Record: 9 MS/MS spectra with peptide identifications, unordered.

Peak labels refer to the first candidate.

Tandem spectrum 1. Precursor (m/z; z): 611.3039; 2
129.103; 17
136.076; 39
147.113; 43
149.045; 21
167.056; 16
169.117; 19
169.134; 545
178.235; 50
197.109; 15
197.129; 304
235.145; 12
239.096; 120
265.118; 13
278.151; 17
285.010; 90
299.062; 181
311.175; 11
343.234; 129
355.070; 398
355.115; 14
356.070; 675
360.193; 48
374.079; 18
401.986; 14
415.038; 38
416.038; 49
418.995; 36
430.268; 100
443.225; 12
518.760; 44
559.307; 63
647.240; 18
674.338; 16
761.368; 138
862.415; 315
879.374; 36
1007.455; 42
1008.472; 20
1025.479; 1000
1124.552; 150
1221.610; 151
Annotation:
mz,ion
147.113,y1 +K
343.234,y3 +PV
430.268,y4 +S
559.307,y5 +E
674.338,y6 +D
761.368,y7 +S
862.415,y8 +T
1025.479,y9 +Y
1124.552,y10 +V
197.129,b2 +PV
360.193,b3 +Y
879.374,b8
129.103,y1-H2O
443.225,b4-H2O
169.134,a2
265.118,int(YT)
136.076,Imm-Y
Peptide call: PVYTSDESPVK
Confidence: 0.99
Matched intensity: 59%
Protein match: Histone H2A (LOC113495349, A0A7E5VNH9)
Taxon: Trichoplusia ni
Measured neutral mass: 1220.593 Da

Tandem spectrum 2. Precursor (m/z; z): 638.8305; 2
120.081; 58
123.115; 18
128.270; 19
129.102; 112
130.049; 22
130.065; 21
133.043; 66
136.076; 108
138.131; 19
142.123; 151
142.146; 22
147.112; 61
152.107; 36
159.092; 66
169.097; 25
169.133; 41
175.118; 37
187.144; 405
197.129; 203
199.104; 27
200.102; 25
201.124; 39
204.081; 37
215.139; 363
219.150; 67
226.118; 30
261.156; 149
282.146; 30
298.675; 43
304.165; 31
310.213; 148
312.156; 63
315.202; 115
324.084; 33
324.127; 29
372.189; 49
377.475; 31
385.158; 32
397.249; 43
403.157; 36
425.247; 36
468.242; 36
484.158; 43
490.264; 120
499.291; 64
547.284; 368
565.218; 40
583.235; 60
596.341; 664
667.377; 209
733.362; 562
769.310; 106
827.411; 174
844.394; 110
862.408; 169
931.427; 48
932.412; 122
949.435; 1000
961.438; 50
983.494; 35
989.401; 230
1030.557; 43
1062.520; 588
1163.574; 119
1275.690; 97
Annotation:
mz,ion
147.112,y1 +K
261.156,y2 +N
490.264,y4 +TQ
547.284,y5 +G
733.362,y6 +W
862.408,y7 +E
949.435,y8 +S
1062.520,y9 +L
1163.574,y10 +T
215.139,b2 +LT
129.102,y1-H2O
372.189,y3-NH3
844.394,y7-H2O
931.427,y8-H2O
932.412,y8-NH3
197.129,b2-H2O
310.213,b3-H2O
397.249,b4-H2O
187.144,a2
201.124,int(LS)
159.092,Imm-W
Peptide call: LTLSEWGTQNK
Confidence: 0.99
Matched intensity: 61%
Protein match: GCS light chain (LOC113494198, A0A7E5VIQ1)
Taxon: Trichoplusia ni
Measured neutral mass: 1275.646 Da

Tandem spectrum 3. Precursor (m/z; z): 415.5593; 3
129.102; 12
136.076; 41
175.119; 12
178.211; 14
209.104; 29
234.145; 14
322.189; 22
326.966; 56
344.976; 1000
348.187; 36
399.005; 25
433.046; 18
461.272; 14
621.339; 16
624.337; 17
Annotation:
mz,ion
234.145,y2 +SK
348.187,y3 +N
461.272,y4 +I
624.337,y5 +Y
209.104,b2 +AH
322.189,b3 +I
621.339,b6 +LGE
129.102,y1-H2O
136.076,Imm-Y
Peptide call: AHILGEYINSK
Confidence: 0.90
Matched intensity: 15%
Protein match: Selenoprotein O (LOC113495728, A0A7E5VQ65)
Taxon: Trichoplusia ni
Measured neutral mass: 1243.656 Da

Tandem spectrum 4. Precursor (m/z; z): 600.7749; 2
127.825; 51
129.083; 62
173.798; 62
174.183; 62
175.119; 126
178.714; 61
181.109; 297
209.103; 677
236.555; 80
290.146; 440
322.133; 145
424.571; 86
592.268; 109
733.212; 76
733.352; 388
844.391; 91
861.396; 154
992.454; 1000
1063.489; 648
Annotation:
mz,ion
175.119,y1 +R
290.146,y2 +D
733.352,y7
861.396,y8 +Q
992.454,y9 +M
1063.489,y10 +A
209.103,b2 +HA
844.391,y8-NH3
322.133,b3-H2O
181.109,a2
592.268,precursor-NH3^2
Peptide call: HAMQGLGTDDR
Confidence: 0.99
Matched intensity: 88%
Protein match: Annexin (LOC113501989, A0A7E5WG74)
Taxon: Trichoplusia ni
Measured neutral mass: 1199.535 Da

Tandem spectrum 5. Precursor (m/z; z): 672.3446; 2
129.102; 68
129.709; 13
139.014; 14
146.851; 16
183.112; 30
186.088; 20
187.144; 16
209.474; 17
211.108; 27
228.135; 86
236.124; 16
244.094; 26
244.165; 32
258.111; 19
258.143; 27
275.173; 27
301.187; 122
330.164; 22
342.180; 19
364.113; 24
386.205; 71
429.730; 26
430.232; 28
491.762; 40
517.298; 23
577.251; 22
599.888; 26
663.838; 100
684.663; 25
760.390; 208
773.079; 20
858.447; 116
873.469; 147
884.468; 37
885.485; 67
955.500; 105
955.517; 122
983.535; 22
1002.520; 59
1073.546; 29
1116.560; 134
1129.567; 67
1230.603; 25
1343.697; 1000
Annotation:
mz,ion
275.173,y2 +QK
517.298,y4 +LE
760.390,y6 +NE
873.469,y7 +I
1002.520,y8 +E
1116.560,y9 +N
1230.603,y10 +N
228.135,b2 +LN
342.180,b3 +N
129.102,y1-H2O
258.143,y2-NH3
386.205,y3-H2O
211.108,b2-NH3
663.838,precursor-NH3^2
1343.697,precursor
Peptide call: LNNEINELEQK
Confidence: 0.99
Matched intensity: 64%
Protein match: Centromere-associated protein E-like isoform X1 (LOC113505257, A0A7E5WSC0)
Taxon: Trichoplusia ni
Measured neutral mass: 1342.675 Da

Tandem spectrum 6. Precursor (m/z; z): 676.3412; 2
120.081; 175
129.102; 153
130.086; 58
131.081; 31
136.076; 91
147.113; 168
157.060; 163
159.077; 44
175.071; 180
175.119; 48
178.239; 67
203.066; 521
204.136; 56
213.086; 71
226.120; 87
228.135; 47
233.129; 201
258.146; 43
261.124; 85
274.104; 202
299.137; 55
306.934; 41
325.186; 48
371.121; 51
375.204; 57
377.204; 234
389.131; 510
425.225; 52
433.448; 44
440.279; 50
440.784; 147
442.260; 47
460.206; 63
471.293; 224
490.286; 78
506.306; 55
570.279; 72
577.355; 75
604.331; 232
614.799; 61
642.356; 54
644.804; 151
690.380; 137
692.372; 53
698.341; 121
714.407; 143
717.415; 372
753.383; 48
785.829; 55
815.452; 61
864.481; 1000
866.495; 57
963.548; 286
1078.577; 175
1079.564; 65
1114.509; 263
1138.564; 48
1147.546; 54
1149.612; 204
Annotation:
mz,ion
147.113,y1 +K
377.204,y3 +TE
490.286,y4 +I
604.331,y5 +N
717.415,y6 +L
864.481,y7 +F
963.548,y8 +V
1078.577,y9 +D
1149.612,y10 +A
203.066,b2 +SD
274.104,b3 +A
389.131,b4 +D
129.102,y1-H2O
130.086,y1-NH3
258.146,y2-H2O
371.121,b4-H2O
175.071,a2
228.135,int(LN)
375.204,int(FLN)
120.081,Imm-F
Peptide call: SDADVFLNITEK
Confidence: 0.99
Matched intensity: 59%
Protein match: Uncharacterized protein LOC113505490 (LOC113505490, A0A7E5WV35)
Taxon: Trichoplusia ni
Measured neutral mass: 1350.668 Da

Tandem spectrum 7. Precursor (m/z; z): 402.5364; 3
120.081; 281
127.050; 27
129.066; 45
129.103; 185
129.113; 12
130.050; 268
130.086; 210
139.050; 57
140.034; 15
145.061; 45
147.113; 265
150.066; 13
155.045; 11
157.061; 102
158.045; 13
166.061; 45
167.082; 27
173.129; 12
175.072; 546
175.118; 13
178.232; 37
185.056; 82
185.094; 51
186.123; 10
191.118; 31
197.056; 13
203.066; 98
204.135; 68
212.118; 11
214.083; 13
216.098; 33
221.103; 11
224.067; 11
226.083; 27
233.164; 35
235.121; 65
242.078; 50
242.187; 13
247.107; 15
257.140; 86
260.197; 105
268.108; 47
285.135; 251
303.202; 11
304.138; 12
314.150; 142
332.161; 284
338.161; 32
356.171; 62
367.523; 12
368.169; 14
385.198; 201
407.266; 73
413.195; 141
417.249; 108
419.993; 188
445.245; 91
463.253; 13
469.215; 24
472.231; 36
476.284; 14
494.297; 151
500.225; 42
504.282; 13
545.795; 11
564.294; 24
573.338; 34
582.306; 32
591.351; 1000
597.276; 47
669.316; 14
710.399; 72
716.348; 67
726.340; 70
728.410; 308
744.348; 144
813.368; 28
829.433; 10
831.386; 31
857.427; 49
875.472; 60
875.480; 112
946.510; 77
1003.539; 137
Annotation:
mz,ion
147.113,y1 +K
260.197,y2 +I
407.266,y3 +F
204.135,y3^2
494.297,y4 +S
591.351,y5 +P
728.410,y6 +H
875.480,y7 +F
946.510,y8 +A
1003.539,y9 +G
203.066,b2 +DS
129.103,y1-H2O
130.086,y1-NH3
242.187,y2-H2O
476.284,y4-H2O
573.338,y5-H2O
710.399,y6-H2O
185.056,b2-H2O
242.078,b3-H2O
175.072,a2
127.050,int(SG-H2O)
129.066,int(GA)
145.061,int(SG)
167.082,int(PS-H2O)
185.094,int(PS)
216.098,int(SGA)
235.121,int(HP)
257.140,int(FH-CO)
285.135,int(FH)
314.150,int(PSF-H2O)
332.161,int(PSF)
356.171,int(AFH)
413.195,int(GAFH)
445.245,int(PSFI)
120.081,Imm-F
Peptide call: DSGAFHPSFIK
Confidence: 0.99
Matched intensity: 71%
Measured neutral mass: 1204.587 Da

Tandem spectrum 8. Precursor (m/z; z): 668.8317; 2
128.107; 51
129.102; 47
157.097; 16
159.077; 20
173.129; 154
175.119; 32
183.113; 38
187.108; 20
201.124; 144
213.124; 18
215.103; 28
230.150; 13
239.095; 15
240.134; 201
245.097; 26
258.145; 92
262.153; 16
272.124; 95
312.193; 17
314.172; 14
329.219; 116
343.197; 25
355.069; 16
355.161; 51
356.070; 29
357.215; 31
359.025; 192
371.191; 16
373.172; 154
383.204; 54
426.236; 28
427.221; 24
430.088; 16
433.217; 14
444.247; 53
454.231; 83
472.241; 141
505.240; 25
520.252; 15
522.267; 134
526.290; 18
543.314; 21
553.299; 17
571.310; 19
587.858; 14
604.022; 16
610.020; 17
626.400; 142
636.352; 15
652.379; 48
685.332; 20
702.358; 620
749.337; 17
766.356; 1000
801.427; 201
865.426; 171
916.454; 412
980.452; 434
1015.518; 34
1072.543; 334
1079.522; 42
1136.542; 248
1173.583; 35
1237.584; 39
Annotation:
mz,ion
175.119,y1 +R
262.153,y2 +S
522.267,y4 +PY
766.356,y6 +PM[Oxidation]
865.426,y7 +V
433.217,y7^2
980.452,y8 +D
1079.522,y9 +V
1136.542,y10 +G
1237.584,y11 +T
201.124,b2 +VT
258.145,b3 +G
357.215,b4 +V
472.241,b5 +D
571.310,b6 +V
505.240,y4-NH3
702.358,y6-CH4SO
749.337,y6-NH3
801.427,y7-CH4SO
916.454,y8-CH4SO
1015.518,y9-CH4SO
1072.543,y10-CH4SO
183.113,b2-H2O
240.134,b3-H2O
454.231,b5-H2O
553.299,b6-H2O
173.129,a2
230.150,a3
329.219,a4
444.247,a5
543.314,a6
129.102,int(GV-CO)
157.097,int(GV)
159.077,int(TG)
187.108,int(VD-CO)
215.103,int(VD)
245.097,int(PM[Oxidation])
272.124,int(GVD)
314.172,int(VDV)
371.191,int(GVDV)
373.172,int(TGVD)
Peptide call: VTGVDVPM[Oxidation]PYSR
Confidence: 0.99
Matched intensity: 86%
Protein match: Pyruvate dehydrogenase E1 component subunit beta (LOC113496524, A0A7E5VTA1)
Taxon: Trichoplusia ni
Measured neutral mass: 1335.649 Da

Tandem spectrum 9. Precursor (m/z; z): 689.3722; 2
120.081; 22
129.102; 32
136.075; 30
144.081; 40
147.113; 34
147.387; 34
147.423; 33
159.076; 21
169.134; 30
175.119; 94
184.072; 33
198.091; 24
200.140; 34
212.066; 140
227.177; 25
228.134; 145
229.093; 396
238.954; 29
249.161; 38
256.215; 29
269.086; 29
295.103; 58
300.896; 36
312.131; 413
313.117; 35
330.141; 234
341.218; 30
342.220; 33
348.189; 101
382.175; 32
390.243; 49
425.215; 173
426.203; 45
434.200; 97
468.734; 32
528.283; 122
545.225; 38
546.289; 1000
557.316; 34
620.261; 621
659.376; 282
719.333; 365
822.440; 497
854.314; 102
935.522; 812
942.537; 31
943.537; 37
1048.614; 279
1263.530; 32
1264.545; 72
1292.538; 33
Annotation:
mz,ion
147.113,y1 +K
348.189,y4 +GSG
546.289,y6 +PT
659.376,y7 +L
822.440,y8 +Y
935.522,y9 +I
1048.614,y10 +I
229.093,b2 +NN
330.141,b3 +T
129.102,y1-H2O
528.283,y6-H2O
212.066,b2-NH3
312.131,b3-H2O
313.117,b3-NH3
425.215,b4-H2O
426.203,b4-NH3
159.076,int(TG)
227.177,int(II)
390.243,int(IIY)
136.075,Imm-Y
Peptide call: NNTIIYLPTGSGK
Confidence: 0.99
Matched intensity: 67%
Protein match: Endoribonuclease Dicer-like (LOC113506323, A0A7E5WVW5)
Taxon: Trichoplusia ni
Measured neutral mass: 1376.730 Da

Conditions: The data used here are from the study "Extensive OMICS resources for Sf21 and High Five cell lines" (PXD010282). Species in the dataset: Spodoptera frugiperda and Trichoplusia ni. The proteins underwent trypsin digestion. The software merged each recognised isotope cluster into one peak at charge 1.